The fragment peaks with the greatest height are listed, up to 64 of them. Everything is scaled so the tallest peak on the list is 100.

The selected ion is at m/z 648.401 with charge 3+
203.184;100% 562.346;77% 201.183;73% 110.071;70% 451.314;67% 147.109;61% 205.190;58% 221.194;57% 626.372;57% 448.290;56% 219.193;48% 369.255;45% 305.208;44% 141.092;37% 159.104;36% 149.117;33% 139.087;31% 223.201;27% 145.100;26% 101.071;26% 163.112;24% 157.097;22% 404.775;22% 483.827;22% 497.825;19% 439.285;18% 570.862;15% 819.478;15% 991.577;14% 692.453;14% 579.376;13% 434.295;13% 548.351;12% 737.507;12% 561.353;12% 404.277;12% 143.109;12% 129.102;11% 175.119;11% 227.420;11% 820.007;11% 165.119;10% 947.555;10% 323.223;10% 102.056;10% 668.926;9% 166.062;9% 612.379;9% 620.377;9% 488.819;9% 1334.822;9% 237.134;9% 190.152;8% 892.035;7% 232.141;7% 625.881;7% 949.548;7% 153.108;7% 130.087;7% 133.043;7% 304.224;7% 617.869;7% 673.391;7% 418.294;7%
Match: [+304.2054]-K[+304.2054]ASVEQLQK[+304.2054] (firm)
Elemental formula: C65[13C]21H151N22[15N]3O24
Calculated mass: 1942.1979 Da
Cleavages seen: 8 of 8
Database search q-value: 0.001
Neutral mass: 1942.181 Da
Order not fixed by the main ion series: none
Annotated peaks:
immonium Q	101.071
immonium E	102.056
tag ion	305.208
b1^2	369.255
b2^2	404.775
b3-H2O^2	439.285
b3^2	448.290
y1	451.314
b4-H2O^2	488.819
b4^2	497.825
b5^2	562.346
y2	579.376
b6-NH3^2	617.869
b6^2	626.372
y3	692.453
b1	737.507
y5	949.548

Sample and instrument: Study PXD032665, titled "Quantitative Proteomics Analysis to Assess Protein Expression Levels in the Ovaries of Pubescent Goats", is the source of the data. Sample species: Capra hircus. Recorded for this sample: strain: Anhui white goat; material: ovary; itraq mix: prepubertal and pubertal ovaries. Digestion of the proteins employed trypsin. Recorded on Q Exactive HF.